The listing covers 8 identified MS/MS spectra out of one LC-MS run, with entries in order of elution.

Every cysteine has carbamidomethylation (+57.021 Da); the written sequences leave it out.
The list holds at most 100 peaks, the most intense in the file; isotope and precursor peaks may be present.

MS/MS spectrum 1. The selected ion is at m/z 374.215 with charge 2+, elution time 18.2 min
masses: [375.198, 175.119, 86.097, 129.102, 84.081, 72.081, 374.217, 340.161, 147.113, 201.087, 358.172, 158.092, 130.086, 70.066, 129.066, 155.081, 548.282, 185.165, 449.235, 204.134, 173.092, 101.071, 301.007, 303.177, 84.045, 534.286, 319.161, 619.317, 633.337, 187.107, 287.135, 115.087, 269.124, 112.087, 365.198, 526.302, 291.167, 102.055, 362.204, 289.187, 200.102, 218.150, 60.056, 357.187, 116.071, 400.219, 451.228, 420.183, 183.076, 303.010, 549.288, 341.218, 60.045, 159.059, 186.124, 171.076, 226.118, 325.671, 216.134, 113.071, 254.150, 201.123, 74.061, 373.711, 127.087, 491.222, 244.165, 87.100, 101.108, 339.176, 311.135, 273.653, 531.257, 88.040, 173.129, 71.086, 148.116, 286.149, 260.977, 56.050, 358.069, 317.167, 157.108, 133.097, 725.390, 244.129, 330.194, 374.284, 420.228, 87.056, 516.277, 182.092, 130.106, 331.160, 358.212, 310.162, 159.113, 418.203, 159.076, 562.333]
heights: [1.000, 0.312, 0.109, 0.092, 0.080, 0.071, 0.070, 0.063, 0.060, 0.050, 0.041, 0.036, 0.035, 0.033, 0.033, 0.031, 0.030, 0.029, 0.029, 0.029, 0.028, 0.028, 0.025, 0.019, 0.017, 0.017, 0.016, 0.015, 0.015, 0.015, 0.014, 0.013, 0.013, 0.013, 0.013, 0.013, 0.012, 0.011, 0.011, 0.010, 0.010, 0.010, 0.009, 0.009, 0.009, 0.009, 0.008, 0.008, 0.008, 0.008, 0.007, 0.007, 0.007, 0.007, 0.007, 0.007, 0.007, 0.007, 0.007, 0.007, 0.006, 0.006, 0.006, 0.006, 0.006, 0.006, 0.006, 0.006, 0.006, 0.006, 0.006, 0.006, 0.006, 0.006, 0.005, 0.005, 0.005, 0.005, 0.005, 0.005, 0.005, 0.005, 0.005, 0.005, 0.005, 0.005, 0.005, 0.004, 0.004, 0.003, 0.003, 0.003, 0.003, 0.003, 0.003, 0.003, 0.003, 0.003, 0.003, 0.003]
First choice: KAQMAAK
Est. probability: 90%
Precursor neutral mass: 746.415 Da
Ions assigned:
m/z 147.113: y1
m/z 218.150: y2
m/z 289.187: y3
m/z 420.228: y4
m/z 548.282: y5
m/z 619.317: y6
m/z 310.162: y6++
m/z 129.102: y1-H2O
m/z 130.086: y1-NH3
m/z 201.123: y2-NH3
m/z 531.257: y5-NH3
m/z 101.108: a1
m/z 84.045: Imm-Q-NH3
m/z 84.081: Imm-K-NH3
m/z 101.071: Imm-Q
m/z 130.106: y1-H2O iso1
m/z 148.116: y1 iso1
m/z 549.288: y5 iso1

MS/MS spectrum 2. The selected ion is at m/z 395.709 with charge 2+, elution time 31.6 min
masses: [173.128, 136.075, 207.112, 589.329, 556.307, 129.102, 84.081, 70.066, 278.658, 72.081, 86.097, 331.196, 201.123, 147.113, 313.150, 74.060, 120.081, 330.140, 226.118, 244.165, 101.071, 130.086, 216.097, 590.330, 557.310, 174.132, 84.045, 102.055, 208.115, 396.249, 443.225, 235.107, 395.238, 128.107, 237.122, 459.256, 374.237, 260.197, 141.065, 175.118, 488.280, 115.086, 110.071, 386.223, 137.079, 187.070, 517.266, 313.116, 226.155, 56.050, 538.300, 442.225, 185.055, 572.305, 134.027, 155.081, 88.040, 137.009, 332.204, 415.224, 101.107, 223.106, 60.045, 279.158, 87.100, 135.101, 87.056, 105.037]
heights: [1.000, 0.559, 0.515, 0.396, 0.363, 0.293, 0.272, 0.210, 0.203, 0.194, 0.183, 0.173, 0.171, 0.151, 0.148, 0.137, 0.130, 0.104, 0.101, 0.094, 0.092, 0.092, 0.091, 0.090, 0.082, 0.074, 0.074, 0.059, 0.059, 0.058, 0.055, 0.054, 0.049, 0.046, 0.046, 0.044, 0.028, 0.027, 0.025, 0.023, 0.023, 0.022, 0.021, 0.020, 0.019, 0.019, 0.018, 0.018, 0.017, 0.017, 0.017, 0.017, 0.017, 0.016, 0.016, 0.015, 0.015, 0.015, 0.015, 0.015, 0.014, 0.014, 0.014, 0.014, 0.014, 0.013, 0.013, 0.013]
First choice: AYPQSPK
Est. probability: 99%
Precursor neutral mass: 789.403 Da
Ions assigned:
m/z 147.113: y1
m/z 244.165: y2
m/z 331.196: y3
m/z 459.256: y4
m/z 556.307: y5
m/z 278.658: y5++
m/z 235.107: b2
m/z 129.102: y1-H2O
m/z 130.086: y1-NH3
m/z 226.155: y2-H2O
m/z 442.225: y4-NH3
m/z 538.300: y5-H2O
m/z 207.112: a2
m/z 313.150: internal PQS
m/z 60.045: Imm-S
m/z 70.066: Imm-P
m/z 84.045: Imm-Q-NH3
m/z 84.081: Imm-K-NH3
m/z 101.071: Imm-Q
m/z 101.107: Imm-K
m/z 136.075: Imm-Y
m/z 137.079: Imm-Y iso1
m/z 208.115: a2 iso1
m/z 279.158: y5++ iso1
m/z 557.310: y5 iso1

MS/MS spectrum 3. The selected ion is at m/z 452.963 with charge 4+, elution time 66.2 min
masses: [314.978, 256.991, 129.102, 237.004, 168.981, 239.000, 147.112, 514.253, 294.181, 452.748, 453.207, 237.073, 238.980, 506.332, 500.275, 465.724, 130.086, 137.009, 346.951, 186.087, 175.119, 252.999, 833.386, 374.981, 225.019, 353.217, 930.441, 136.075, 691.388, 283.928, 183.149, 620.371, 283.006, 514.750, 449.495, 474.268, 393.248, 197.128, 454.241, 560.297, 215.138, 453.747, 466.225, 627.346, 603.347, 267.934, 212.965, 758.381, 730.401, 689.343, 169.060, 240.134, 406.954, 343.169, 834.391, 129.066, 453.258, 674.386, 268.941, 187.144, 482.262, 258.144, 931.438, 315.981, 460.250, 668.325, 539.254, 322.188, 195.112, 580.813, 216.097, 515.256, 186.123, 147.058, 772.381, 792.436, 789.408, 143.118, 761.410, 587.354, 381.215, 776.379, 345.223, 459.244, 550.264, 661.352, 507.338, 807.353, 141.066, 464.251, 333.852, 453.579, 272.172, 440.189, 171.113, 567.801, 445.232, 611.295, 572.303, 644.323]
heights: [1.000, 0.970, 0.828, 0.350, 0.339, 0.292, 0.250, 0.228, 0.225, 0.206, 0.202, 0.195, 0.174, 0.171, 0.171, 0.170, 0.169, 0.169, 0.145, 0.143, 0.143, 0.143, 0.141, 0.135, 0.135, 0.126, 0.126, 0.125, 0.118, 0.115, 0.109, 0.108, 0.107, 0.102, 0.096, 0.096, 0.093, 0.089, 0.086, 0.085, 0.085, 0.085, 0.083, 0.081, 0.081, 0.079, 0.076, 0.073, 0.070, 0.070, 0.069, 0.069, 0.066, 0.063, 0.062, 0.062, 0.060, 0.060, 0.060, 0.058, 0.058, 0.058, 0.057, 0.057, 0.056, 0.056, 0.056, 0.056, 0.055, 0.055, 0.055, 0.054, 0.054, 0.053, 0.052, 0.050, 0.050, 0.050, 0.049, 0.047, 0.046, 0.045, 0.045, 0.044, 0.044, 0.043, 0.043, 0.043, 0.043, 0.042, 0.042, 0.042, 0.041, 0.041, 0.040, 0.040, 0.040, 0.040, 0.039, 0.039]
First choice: NESSGHAVPPGSETHFR
Est. probability: 90%
Precursor neutral mass: 1807.823 Da
Ions assigned:
m/z 175.119: y1
m/z 322.188: y2
m/z 459.244: y3
m/z 560.297: y4
m/z 689.343: y5
m/z 776.379: y6
m/z 833.386: y7
m/z 930.441: y8
m/z 465.724: y8++
m/z 514.253: y9++
m/z 343.169: y9+++
m/z 216.097: a2
m/z 466.225: y8++ iso1
m/z 514.750: y9++ iso1
m/z 515.256: y9++ iso2
m/z 834.391: y7 iso1
m/z 931.438: y8 iso1

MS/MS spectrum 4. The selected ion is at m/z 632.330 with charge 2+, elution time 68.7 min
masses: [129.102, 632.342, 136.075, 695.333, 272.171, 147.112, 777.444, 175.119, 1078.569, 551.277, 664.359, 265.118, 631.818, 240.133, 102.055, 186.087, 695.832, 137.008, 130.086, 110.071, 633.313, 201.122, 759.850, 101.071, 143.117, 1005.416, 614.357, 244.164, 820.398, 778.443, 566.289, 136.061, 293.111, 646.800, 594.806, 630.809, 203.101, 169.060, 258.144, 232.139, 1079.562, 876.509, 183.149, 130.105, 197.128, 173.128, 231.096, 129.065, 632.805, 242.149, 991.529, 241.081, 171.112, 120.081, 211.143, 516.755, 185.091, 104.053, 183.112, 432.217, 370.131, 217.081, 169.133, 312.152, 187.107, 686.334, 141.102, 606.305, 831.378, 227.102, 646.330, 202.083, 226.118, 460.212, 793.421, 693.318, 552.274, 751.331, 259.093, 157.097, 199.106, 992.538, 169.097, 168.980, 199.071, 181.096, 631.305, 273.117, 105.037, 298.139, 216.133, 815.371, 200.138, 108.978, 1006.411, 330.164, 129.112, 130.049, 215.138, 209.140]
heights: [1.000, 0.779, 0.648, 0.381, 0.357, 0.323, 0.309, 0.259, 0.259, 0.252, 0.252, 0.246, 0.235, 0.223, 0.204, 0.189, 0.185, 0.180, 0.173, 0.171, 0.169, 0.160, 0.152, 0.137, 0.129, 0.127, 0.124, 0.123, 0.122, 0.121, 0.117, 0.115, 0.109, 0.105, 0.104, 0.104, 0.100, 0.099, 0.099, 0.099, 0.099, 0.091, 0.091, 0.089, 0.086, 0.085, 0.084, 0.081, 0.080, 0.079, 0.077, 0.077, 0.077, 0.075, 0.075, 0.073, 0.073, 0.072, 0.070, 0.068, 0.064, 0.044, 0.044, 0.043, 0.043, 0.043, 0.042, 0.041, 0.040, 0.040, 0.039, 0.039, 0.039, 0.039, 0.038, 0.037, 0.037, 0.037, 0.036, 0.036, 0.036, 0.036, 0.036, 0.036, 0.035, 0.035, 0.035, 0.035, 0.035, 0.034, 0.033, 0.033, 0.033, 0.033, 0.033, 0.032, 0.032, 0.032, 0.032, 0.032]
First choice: GQSDVLLSTTSR
Est. probability: 99%
Precursor neutral mass: 1262.645 Da
Ions assigned:
m/z 175.119: y1
m/z 551.277: y5
m/z 664.359: y6
m/z 777.444: y7
m/z 876.509: y8
m/z 991.529: y9
m/z 1078.569: y10
m/z 186.087: b2
m/z 273.117: b3
m/z 594.806: y11-H2O++
m/z 169.060: b2-NH3
m/z 370.131: b4-H2O
m/z 101.071: Imm-Q
m/z 129.112: Imm-R
m/z 778.443: y7 iso1
m/z 992.538: y9 iso1

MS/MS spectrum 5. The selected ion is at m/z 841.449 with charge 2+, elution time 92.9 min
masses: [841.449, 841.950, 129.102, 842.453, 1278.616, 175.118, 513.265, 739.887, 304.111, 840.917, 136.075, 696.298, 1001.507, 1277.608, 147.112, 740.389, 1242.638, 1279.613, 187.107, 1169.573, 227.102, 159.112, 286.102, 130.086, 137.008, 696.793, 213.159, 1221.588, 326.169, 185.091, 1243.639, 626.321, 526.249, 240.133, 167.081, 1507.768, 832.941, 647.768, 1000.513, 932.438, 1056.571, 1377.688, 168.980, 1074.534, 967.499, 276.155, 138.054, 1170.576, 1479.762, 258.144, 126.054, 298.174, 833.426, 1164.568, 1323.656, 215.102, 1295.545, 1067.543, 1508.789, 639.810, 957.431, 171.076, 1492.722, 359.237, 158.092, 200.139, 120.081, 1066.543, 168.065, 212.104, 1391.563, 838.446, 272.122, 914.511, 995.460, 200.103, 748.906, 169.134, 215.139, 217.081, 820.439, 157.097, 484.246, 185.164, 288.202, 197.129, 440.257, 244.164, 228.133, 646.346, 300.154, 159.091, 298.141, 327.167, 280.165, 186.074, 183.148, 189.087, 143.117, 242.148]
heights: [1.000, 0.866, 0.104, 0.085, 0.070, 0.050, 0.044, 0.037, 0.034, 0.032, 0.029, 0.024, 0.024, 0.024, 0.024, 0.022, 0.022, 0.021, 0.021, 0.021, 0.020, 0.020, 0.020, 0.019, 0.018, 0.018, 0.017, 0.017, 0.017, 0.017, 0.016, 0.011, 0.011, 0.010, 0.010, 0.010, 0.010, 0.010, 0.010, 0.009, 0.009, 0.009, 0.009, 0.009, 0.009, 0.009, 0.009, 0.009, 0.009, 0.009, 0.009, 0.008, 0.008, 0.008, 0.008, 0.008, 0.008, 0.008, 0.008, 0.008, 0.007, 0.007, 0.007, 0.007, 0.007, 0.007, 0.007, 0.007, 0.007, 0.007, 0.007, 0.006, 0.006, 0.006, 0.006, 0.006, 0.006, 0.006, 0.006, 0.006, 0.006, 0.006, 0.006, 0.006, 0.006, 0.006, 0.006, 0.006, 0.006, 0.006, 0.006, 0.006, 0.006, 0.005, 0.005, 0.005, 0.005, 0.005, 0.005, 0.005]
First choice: SVPRGEAAAGAVQELAR
Est. probability: 99%
Precursor neutral mass: 1680.883 Da
Ions assigned:
m/z 175.118: y1
m/z 359.237: y3
m/z 914.511: y9
m/z 1056.571: y11
m/z 1242.638: y13
m/z 187.107: b2
m/z 440.257: b4
m/z 626.321: b6
m/z 967.499: b11
m/z 484.246: b11++
m/z 1066.543: b12
m/z 1323.656: b14
m/z 1507.768: b16
m/z 158.092: y1-NH3
m/z 739.887: y15-NH3++
m/z 159.112: a2
m/z 832.941: p-NH3++
m/z 841.449: p++
m/z 200.103: internal AAG
m/z 228.133: internal GAV
m/z 272.122: internal EAA
m/z 740.389: y15-NH3++ iso1
m/z 841.950: p++ iso1
m/z 842.453: p++ iso2
m/z 1067.543: b12 iso1
m/z 1243.639: y13 iso1

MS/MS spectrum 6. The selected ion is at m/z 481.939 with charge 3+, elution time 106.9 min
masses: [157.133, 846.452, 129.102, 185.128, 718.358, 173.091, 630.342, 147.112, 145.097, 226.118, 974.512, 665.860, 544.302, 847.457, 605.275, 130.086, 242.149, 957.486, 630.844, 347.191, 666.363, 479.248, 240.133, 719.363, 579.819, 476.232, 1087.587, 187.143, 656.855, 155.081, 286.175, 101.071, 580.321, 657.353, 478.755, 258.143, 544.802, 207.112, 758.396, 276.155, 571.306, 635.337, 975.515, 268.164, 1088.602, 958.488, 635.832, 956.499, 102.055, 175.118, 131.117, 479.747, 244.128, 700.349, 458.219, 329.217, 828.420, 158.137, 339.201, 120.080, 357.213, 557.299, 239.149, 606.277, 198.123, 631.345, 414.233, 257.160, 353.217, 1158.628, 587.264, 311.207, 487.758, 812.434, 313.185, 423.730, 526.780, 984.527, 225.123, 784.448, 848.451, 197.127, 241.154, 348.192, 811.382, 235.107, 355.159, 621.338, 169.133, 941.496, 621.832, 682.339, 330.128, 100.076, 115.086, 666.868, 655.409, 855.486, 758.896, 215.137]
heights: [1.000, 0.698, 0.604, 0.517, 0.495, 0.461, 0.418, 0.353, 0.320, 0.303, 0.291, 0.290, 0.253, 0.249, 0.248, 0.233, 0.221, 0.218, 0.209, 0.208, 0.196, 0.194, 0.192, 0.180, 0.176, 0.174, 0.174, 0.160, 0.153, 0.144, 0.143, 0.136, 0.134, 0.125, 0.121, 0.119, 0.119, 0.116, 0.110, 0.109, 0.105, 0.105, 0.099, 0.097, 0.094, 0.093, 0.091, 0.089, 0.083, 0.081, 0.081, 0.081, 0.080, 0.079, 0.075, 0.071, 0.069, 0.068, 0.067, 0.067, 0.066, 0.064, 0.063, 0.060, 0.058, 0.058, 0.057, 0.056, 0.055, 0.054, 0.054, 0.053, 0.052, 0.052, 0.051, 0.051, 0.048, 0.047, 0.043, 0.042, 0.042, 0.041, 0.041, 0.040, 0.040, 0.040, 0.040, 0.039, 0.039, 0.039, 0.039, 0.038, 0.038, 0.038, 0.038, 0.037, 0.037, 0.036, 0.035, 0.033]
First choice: LATALQKLEEAEK
Est. probability: 99%
Precursor neutral mass: 1442.795 Da
Ions assigned:
m/z 147.112: y1
m/z 276.155: y2
m/z 347.191: y3
m/z 476.232: y4
m/z 605.275: y5
m/z 718.358: y6
m/z 846.452: y7
m/z 423.730: y7++
m/z 974.512: y8
m/z 487.758: y8++
m/z 1087.587: y9
m/z 544.302: y9++
m/z 1158.628: y10
m/z 579.819: y10++
m/z 630.342: y11++
m/z 665.860: y12++
m/z 185.128: b2
m/z 286.175: b3
m/z 357.213: b4
m/z 129.102: y1-H2O
m/z 130.086: y1-NH3
m/z 258.143: y2-H2O
m/z 458.219: y4-H2O
m/z 587.264: y5-H2O
m/z 700.349: y6-H2O
m/z 956.499: y8-H2O
m/z 957.486: y8-NH3
m/z 478.755: y8-H2O++
m/z 479.248: y8-NH3++
m/z 571.306: y10-NH3++
m/z 621.338: y11-H2O++
m/z 621.832: y11-NH3++
m/z 656.855: y12-H2O++
m/z 268.164: b3-H2O
m/z 339.201: b4-H2O
m/z 157.133: a2
m/z 329.217: a4
m/z 145.097: internal AT-CO
m/z 155.081: internal AT-H2O
m/z 173.091: internal AT
m/z 226.118: internal ATA-H2O
m/z 242.149: internal LQ
m/z 244.128: internal ATA
m/z 257.160: internal QK
m/z 313.185: internal ALQ
m/z 330.128: internal EEA
m/z 414.233: internal TALQ
m/z 101.071: Imm-Q
m/z 102.055: Imm-E
m/z 158.137: a2 iso1
m/z 348.192: y3 iso1
m/z 479.747: y8-NH3++ iso1
m/z 544.802: y9++ iso1
m/z 580.321: y10++ iso1
m/z 606.277: y5 iso1
m/z 630.844: y11++ iso1
m/z 631.345: y11++ iso2
m/z 657.353: y12-H2O++ iso1
m/z 666.363: y12++ iso1
m/z 666.868: y12++ iso2
m/z 719.363: y6 iso1
m/z 847.457: y7 iso1
m/z 958.488: y8-NH3 iso1
m/z 975.515: y8 iso1

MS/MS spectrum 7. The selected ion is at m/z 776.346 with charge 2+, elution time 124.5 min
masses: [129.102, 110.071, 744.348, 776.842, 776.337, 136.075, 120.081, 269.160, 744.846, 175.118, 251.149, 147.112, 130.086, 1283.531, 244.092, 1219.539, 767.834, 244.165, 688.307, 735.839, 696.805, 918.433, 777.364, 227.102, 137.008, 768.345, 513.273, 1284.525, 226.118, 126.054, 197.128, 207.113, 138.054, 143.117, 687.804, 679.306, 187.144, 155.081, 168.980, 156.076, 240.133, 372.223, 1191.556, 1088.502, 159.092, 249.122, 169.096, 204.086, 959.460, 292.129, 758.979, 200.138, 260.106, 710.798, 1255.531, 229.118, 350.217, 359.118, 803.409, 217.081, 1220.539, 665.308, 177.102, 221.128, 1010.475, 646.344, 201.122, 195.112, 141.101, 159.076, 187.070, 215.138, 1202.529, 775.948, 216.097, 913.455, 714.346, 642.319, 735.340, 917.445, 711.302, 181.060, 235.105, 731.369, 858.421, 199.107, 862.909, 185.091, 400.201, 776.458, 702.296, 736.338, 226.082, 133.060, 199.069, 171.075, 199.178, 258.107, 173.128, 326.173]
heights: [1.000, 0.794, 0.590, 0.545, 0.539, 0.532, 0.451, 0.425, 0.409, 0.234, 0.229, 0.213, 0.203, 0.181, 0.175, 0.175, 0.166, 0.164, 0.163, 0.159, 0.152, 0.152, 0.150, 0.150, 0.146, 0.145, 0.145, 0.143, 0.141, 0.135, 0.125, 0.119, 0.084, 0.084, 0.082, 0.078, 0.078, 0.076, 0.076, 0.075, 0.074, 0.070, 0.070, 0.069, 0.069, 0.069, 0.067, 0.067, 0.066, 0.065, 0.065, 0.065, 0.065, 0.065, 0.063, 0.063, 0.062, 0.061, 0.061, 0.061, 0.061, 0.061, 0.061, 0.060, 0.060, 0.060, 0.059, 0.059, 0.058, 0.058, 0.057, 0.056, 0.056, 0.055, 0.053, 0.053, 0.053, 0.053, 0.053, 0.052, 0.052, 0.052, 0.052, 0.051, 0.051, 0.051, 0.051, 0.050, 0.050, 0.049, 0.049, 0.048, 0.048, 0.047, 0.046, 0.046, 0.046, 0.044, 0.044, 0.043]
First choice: QRIDEFESM[+15.9949]MHL
Est. probability: 90%
Precursor neutral mass: 1550.677 Da
Ions assigned:
m/z 269.160: y2
m/z 400.201: y3
m/z 513.273: b4
m/z 642.319: b5
m/z 918.433: b7
m/z 1283.531: b10
m/z 710.798: b11++
m/z 251.149: y2-H2O
m/z 1088.502: b9-CH4SO
m/z 1219.539: b10-CH4SO
m/z 702.296: b11-NH3++
m/z 1255.531: a10
m/z 744.348: p-CH4SO++
m/z 767.834: p-NH3++
m/z 110.071: Imm-H
m/z 120.081: Imm-F
m/z 711.302: b11++ iso1
m/z 744.846: p-CH4SO++ iso1
m/z 1220.539: b10-CH4SO iso1
m/z 1284.525: b10 iso1

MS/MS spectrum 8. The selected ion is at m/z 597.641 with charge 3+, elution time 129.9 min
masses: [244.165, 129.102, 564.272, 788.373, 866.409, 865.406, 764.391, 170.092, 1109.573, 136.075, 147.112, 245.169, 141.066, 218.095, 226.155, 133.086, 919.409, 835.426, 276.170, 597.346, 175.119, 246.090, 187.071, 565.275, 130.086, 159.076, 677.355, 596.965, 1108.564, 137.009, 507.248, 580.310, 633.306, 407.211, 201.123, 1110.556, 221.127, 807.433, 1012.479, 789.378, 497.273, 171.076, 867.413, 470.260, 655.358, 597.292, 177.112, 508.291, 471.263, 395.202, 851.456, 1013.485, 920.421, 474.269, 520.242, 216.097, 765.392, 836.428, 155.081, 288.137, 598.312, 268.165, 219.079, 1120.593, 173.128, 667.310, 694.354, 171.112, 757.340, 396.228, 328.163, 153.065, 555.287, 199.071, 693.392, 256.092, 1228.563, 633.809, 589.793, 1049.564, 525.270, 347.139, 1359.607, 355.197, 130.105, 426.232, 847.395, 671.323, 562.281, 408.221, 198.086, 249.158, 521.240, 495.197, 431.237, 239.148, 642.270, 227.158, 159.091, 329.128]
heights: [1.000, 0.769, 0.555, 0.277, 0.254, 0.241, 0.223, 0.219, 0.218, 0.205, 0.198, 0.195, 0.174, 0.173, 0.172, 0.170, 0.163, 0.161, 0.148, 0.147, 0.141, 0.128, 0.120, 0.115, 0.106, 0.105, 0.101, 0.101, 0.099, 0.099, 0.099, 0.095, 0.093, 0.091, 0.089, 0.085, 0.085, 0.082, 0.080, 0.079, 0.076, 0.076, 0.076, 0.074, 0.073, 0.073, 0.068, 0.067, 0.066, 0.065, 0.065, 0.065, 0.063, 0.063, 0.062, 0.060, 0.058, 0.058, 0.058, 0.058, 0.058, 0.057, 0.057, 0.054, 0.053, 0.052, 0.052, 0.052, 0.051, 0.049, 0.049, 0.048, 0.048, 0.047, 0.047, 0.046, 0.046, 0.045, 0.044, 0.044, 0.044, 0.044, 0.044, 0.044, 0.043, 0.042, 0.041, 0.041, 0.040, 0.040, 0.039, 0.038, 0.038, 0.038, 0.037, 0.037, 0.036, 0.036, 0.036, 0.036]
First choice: NMPGLSAATLASLGGTSSR
Est. probability: 99%
Precursor neutral mass: 1789.901 Da
Ions assigned:
m/z 175.119: y1
m/z 507.248: y5
m/z 564.272: y6
m/z 677.355: y7
m/z 764.391: y8
m/z 835.426: y9
m/z 1049.564: y11
m/z 1120.593: y12
m/z 246.090: b2
m/z 671.323: b7
m/z 218.095: a2
m/z 565.275: y6 iso1
m/z 765.392: y8 iso1
m/z 836.428: y9 iso1

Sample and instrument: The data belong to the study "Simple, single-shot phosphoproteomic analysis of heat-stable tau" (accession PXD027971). Species in the dataset: Macaca mulatta and Rattus norvegicus. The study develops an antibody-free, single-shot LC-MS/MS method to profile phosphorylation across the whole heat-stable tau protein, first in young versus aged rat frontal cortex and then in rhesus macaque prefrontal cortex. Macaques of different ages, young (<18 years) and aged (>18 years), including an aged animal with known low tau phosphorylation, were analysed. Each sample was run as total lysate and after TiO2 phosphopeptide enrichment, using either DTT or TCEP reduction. Proteolytic enzyme: trypsin. Which instrument? Q Exactive.